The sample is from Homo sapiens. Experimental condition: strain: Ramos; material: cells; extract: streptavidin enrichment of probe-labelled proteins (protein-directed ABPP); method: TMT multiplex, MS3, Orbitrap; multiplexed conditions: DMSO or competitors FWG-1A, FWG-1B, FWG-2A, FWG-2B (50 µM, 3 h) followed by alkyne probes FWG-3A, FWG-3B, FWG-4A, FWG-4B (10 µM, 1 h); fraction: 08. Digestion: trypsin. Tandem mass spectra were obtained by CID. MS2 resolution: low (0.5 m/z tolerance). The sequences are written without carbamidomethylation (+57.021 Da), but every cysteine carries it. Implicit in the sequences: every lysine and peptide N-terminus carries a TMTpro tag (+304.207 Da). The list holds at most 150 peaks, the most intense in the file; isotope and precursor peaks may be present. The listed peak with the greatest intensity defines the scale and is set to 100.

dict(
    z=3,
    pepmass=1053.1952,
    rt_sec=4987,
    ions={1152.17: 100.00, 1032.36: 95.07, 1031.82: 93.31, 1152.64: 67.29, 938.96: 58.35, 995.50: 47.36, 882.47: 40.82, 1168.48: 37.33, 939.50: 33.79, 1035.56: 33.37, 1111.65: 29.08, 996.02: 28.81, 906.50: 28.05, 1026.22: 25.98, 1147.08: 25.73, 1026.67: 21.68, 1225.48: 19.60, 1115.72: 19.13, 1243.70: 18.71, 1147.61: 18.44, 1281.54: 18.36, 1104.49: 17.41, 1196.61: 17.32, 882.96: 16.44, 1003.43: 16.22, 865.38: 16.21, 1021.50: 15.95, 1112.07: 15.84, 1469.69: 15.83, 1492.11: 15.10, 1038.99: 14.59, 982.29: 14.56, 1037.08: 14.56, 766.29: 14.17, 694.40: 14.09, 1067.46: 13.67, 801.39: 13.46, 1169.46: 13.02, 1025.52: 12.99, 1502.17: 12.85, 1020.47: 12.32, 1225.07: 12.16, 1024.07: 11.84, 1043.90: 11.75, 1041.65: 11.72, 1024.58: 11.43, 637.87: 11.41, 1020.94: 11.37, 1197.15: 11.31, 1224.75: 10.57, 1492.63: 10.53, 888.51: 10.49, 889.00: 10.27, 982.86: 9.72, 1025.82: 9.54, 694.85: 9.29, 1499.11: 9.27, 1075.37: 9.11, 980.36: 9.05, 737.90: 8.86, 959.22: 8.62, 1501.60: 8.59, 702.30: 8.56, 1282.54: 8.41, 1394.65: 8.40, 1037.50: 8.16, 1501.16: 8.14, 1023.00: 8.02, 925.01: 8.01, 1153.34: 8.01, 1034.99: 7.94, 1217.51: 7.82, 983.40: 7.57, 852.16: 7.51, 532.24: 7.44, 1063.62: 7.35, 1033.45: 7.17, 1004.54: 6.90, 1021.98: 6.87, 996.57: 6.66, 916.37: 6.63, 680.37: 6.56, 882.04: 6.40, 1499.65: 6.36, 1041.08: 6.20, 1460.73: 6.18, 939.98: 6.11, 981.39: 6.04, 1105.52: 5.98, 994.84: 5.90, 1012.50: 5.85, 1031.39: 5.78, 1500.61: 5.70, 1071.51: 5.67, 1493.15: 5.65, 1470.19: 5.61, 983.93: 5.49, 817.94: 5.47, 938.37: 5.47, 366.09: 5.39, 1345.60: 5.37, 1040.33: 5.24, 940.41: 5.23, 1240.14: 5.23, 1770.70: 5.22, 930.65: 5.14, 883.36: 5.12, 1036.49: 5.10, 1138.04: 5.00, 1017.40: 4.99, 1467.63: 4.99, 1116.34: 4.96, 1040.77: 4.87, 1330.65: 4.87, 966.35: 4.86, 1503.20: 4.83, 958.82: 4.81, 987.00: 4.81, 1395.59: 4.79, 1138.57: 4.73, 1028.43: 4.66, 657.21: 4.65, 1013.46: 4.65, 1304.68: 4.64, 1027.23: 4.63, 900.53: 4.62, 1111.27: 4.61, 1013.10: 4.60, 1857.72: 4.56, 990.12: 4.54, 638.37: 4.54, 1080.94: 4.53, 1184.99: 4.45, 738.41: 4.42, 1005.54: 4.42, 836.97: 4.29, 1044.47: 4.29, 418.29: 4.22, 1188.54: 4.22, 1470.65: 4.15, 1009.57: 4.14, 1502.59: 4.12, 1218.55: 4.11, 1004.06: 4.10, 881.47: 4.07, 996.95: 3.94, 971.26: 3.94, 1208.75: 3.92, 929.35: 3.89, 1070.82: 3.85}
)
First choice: YKYPNISCELLTSDVSQM[Oxidation]NDR [high, 99%]
Modified residues: oxidation on M18 | Chemical formula: C123[13C]14H219N31[15N]4O45S2 | Calculated mass: 3156.5717 Da | Bond coverage: 14 of 20 | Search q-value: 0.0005 | Protein's organism: Homo sapiens | Stretches of unproven order: Y1-K2, P4-N5, C8-E9, Q17-D20
Fragment annotation: 938.96 is b10++ | 995.50 is b11++ | 882.47 is b9++ | 1168.48 is y10 | 1035.56 is a3 | 1147.08 is b14++ | 1281.54 is y11 | 1196.61 is b15++ | 865.38 is y7 | 1492.11 is b20++ | 1037.08 is b12-H2O++ | 766.29 is y6 | 694.40 is b6++ | 1067.46 is y9 | 1169.46 is y10 M+1 | 637.87 is b5++ | 980.36 is y8 | 737.90 is b7++ | 1282.54 is y11 M+1 | 1394.65 is y12 | 1063.62 is b3 | 981.39 is y8 M+1 | 1240.14 is b16++ | 1770.70 is y15 | 1395.59 is y12 M+1 | 900.53 is b2